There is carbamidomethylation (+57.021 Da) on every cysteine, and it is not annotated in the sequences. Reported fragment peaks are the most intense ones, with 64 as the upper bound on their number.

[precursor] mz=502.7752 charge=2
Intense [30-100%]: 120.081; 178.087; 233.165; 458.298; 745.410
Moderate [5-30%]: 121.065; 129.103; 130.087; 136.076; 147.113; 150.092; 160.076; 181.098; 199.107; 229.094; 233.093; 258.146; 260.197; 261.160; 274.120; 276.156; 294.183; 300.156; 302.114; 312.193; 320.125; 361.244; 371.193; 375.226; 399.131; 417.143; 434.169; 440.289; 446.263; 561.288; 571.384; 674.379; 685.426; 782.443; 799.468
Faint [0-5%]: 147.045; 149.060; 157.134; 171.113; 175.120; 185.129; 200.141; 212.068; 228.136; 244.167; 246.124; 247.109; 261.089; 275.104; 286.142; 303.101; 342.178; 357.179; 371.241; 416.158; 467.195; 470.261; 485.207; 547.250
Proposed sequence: [Acetyl]-YNNIPTIK, probability 0.80
Marked peaks:
- 178.087: a1
- 458.298: y4
- 136.076: Imm-Y
- 147.113: y1
- 320.125: b2
- 434.169: b3
- 130.087: y1-NH3
- 260.197: y2
- 129.103: y1-H2O
- 229.094: NN internal
- 294.183: IPT-H2O internal
- 440.289: y4-H2O
- 685.426: y6
- 799.468: y7
- 181.098: PT-H2O internal
- 302.114: b2-H2O
- 571.384: y5
- 312.193: IPT internal
- 199.107: PT internal
- 361.244: y3
- 417.143: b3-NH3
- 782.443: y7-NH3
- 171.113: PT-CO internal
- 342.178: NNI internal
- 303.101: b2-NH3
- 416.158: b3-H2O
- 200.141: NI-CO internal
- 228.136: NI internal
- 547.250: b4

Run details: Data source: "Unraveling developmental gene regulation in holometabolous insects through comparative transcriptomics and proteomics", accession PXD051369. The sample under study is from Bombyx mori. Recorded for this sample: material: whole animal; time: pupa, day 3 post-pupation; stage: pupa. Enzyme used for proteolysis: trypsin. Fragmentation by HCD; spectra measured on Orbitrap Exploris 480.